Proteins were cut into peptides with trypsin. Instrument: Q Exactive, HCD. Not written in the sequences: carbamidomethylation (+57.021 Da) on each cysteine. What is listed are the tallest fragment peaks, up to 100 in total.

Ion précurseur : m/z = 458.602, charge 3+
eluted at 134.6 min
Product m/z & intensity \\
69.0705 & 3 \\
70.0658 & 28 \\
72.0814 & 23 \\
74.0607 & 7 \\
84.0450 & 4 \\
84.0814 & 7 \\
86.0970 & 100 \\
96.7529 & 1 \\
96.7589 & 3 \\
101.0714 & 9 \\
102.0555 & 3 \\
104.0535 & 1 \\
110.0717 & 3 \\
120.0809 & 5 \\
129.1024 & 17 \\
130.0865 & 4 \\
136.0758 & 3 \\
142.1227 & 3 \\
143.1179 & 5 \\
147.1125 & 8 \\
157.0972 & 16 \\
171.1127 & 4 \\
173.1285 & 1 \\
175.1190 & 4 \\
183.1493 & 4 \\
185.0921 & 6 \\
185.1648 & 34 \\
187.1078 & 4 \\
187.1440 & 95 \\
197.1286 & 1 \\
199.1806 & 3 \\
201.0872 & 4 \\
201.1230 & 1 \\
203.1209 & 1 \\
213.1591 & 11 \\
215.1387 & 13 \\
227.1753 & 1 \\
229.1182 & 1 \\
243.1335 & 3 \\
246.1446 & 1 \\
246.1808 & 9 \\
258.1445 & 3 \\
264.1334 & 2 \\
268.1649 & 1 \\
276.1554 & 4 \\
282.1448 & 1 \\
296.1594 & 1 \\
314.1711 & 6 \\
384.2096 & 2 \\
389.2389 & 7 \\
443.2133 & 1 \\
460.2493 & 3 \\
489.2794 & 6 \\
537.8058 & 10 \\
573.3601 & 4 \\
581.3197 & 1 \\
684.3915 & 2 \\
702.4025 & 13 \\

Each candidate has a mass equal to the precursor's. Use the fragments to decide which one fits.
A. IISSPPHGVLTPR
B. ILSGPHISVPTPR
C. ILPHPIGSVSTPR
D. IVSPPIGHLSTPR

IVSPPIGHLSTPR, candidate D.

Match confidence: firm, 99%
Peak labels: imm. P at 70.0658, imm. V at 72.0814, imm. T at 74.0607, imm. L/I at 86.0970, imm. H at 110.0717, int(IG-CO) at 143.1179, int(SP-CO) at 157.0972, int(IG) at 171.1127, int(LS-CO) at 173.1285, y1+ at 175.1190, int(SP) at 185.0921, a2+ at 185.1648, int(VS) at 187.1078, int(LS) at 201.1230, b2+ at 213.1591, int(SPP-H2O) at 264.1334, int(PIG) at 268.1649, int(SPP) at 282.1448, y7++ at 384.2096, y4+ at 460.2493, y9++ at 489.2794, y10++ at 537.8058, y11++ at 581.3197